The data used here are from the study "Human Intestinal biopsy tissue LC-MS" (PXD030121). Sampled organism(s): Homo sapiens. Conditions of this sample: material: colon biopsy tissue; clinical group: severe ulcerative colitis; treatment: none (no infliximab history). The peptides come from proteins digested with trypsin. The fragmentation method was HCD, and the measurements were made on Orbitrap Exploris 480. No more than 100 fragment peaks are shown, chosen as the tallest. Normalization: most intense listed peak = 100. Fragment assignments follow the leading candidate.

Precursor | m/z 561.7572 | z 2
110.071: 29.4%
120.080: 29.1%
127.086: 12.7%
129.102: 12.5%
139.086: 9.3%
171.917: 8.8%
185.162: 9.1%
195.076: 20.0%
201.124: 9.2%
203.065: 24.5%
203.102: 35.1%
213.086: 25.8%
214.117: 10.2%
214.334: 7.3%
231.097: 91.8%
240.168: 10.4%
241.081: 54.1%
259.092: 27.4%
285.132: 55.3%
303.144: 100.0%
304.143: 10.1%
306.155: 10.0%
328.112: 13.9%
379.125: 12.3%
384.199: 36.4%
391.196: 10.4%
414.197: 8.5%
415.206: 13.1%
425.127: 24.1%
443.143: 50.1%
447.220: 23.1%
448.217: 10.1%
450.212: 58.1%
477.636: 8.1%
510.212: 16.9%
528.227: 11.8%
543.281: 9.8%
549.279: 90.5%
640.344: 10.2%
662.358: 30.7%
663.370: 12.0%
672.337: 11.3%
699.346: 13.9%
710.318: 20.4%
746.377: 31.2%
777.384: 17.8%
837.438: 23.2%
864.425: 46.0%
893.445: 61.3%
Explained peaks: y2+ +HF (303.144); y3+ +F (450.212); y4+ +V (549.279); y5+ +I (662.358); y6+ +D (777.384); y7+ +S (864.425); b2+ +EE (259.092); y2-H2O+ (285.132); b2-H2O+ (241.081); b3-H2O+ (328.112); b4-H2O+ (443.143); a2+ (231.097); int SD (203.065); int VFH (384.199); imm(H) (110.071); imm(F) (120.080)
First choice: EESDIVFHF, 99%
Modified residues: none | Monoisotopic mass: 1121.5029 Da | Protein match: Galectin-10 (CLC, Q05315) | Residues: 46-54 | Protein's organism: Homo sapiens | Measured neutral mass: 1121.500 Da | Cleavage: one end was not made by the enzyme